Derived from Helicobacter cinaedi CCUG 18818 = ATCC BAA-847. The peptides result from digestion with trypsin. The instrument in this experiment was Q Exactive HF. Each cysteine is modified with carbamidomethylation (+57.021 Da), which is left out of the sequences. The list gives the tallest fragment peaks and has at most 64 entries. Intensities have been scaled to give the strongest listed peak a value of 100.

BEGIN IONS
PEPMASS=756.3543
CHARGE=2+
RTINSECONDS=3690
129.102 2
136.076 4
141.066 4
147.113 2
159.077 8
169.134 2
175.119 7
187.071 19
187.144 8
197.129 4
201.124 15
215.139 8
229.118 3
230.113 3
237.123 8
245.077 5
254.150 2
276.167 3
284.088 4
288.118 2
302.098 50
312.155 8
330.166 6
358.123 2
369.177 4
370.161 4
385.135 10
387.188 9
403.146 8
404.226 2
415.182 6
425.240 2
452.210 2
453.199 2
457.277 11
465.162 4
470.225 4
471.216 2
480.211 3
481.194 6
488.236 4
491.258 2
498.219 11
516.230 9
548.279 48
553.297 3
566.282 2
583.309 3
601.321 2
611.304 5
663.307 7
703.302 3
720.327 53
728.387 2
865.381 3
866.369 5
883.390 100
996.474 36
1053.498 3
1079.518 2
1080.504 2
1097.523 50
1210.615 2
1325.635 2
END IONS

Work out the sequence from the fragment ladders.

The neutral mass is 1510.694 Da for the 2+ precursor at m/z 756.3543.

The y ladder begins at 19.018 (water plus a proton) and is read from the C-terminus:
y1 175.119: +156.101 = R
y2 276.167: +101.048 = T
y3 404.226: +128.059 = Q
y4 491.258: +87.032 = S
y5 548.279: +57.021 = G
y6 663.307: +115.028 = D
y7 720.327: +57.020 = G
y8 883.390: +163.063 = Y
y9 996.474: +113.084 = L/I
y10 1097.523: +101.049 = T
y11 1210.615: +113.092 = L/I
y12 1325.635: +115.020 = D
The whole peptide (MH+) lies 186.07 above the last y ion, matching a gap consistent with W, or A + D, or E + G

b series, read from the N-terminus, starting from a proton (1.007):
b? 187.071: +186.064 = a gap consistent with W, or A + D, or E + G
b? 302.098: +115.027 = D
b? 415.182: +113.084 = L/I
b? 516.230: +101.048 = T

So far the sequence reads [186.064]DLTLYGDGSQTR, with masses in place of the unread parts. Any L could be I.

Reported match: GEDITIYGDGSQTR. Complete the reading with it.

186.064 = GE (calculated 186.064)
Its calculated mass is 1510.690 Da, and the precursor gives 1510.694.

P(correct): 0.99
Assignments:
y1+ 175.119
y2+ 276.167
y3+ 404.226
y4+ 491.258
y5+ 548.279
y6+ 663.307
y7+ 720.327
y8+ 883.390
y9+ 996.474
y10+ 1097.523
y11+ 1210.615
y12+ 1325.635
b2+ 187.071
b3+ 302.098
b4+ 415.182
b5+ 516.230
y7-NH3+ 703.302
y8-H2O+ 865.381
y8-NH3+ 866.369
y10-H2O+ 1079.518
y10-NH3+ 1080.504
b3-H2O+ 284.088
b5-H2O+ 498.219
b6-H2O+ 611.304
a2+ 159.077
a4+ 387.188
a5+ 488.236
IT-CO internal 187.144
IT-H2O internal 197.129
DI-CO internal 201.124
IT internal 215.139
DI internal 229.118
QT internal 230.113
ED internal 245.077
DIT-H2O internal 312.155
DIT internal 330.166
imm(Y) 136.076